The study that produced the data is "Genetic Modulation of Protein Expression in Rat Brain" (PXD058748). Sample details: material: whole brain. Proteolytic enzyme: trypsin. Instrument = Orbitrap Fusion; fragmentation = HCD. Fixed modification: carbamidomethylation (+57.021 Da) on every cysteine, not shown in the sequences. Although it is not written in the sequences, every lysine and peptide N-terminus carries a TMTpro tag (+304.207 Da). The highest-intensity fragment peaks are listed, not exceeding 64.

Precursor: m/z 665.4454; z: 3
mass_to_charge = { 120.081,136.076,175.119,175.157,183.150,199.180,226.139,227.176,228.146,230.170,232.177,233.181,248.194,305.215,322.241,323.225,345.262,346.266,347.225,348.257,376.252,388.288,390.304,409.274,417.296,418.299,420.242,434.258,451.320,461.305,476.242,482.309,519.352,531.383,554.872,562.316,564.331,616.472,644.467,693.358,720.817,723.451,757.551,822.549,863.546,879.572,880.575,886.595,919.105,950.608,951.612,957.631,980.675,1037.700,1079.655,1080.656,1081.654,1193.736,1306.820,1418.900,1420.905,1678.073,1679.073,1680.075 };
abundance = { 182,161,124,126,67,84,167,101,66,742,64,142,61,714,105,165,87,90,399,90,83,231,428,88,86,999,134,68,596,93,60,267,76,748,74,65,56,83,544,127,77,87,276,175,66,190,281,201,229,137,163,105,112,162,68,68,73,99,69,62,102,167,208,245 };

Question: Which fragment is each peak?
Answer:
y1 451.320
y3 980.675
y4 1037.700
y4 2+ 519.352
y5 2+ 554.872
b1 418.299
b2 531.383
b3 644.467
b4 757.551
b5 886.595
b6 957.631
a1 390.304
a3 616.472
cleaved tag 305.215

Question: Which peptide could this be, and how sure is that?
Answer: ILLLEAGPKK
Certainty: 0.99

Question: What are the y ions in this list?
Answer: y1, y3, y4 and y5.

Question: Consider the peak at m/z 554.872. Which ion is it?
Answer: m/z 554.872 = y5 2+; the last 5 residues (AGPKK), charge 2+.

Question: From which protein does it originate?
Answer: Ubiquinone biosynthesis monooxygenase COQ6, mitochondrial (Coq6, Q68FU7), residues 73 to 82; the same sequence is also encoded elsewhere (other genes: 1).